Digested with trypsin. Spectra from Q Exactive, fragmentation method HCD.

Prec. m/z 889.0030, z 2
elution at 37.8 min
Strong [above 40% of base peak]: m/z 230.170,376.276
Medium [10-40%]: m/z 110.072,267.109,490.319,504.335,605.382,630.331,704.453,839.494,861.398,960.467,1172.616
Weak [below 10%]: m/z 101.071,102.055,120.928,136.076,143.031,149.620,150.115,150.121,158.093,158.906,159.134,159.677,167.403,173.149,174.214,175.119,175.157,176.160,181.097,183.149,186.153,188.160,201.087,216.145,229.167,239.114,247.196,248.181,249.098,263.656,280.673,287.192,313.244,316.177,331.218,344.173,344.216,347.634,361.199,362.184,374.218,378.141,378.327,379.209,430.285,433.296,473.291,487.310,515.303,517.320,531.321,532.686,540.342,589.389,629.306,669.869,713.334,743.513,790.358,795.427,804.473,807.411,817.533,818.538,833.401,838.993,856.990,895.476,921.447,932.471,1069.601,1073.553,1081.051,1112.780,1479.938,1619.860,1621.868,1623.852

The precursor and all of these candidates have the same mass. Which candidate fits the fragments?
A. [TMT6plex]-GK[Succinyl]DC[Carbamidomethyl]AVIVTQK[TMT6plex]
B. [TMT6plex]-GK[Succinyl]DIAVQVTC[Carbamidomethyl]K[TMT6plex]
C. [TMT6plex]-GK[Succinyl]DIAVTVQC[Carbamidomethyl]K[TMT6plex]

A. The b and y ions that match come to 13 for A, 4 for B and 4 for C.

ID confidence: 90%
Annotation: 101.071 -> Q immonium, 230.170 -> tag ion, 287.192 -> b(1), 376.276 -> y(1), 487.310 -> a(2), 504.335 -> y(2), 515.303 -> b(2), 605.382 -> y(3), 630.331 -> b(3), 704.453 -> y(4), 790.358 -> b(4), 817.533 -> y(5), 833.401 -> a(5), 861.398 -> b(5), 932.471 -> a(6), 960.467 -> b(6), 1073.553 -> b(7), 1172.616 -> b(8)